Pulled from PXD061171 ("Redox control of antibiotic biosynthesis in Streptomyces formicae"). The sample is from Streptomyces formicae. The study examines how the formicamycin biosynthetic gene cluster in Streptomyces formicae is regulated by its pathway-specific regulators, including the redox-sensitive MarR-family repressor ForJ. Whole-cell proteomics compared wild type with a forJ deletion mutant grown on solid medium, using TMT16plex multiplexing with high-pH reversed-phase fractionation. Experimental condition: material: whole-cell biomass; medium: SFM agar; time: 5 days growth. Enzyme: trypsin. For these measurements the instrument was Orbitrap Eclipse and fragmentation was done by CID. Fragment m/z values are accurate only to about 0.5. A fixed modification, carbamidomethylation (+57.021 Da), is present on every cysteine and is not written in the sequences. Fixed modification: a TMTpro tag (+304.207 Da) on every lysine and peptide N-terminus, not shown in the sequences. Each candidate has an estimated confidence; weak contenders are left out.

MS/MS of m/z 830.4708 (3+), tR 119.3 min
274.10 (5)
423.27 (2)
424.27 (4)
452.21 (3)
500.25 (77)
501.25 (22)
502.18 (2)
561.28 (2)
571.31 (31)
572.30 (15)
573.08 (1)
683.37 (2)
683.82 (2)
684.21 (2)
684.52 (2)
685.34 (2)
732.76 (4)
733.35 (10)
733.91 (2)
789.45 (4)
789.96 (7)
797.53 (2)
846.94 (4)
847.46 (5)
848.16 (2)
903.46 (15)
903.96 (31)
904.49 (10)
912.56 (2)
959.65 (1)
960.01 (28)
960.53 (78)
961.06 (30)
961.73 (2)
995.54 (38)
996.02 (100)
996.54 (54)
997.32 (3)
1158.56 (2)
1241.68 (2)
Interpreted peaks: 274.10 y_2 +VR, 500.25 y_4 +PE, 571.31 y_5 +A, 452.21 b_1 +F, 733.35 b_11²⁺, 789.45 b_12²⁺ +L, 846.94 b_13²⁺ +D, 903.96 b_14²⁺ +L, 960.53 b_15²⁺ +L, 996.02 b_16²⁺ +A, 1158.56 b_19²⁺ +PEV, 424.27 a_1, 501.25 y_4 M+1, 572.30 y_5 M+1
Rank 1: FPVFAAALDEVLDLLAPEVR, 90%
Elemental formula: C111[13C]7H186N24[15N]2O32
Calculated mass: 2488.3902 Da
Share of listed intensity explained: 63%
Cleavages seen: 9 of 19
Measured neutral mass: 2488.391 Da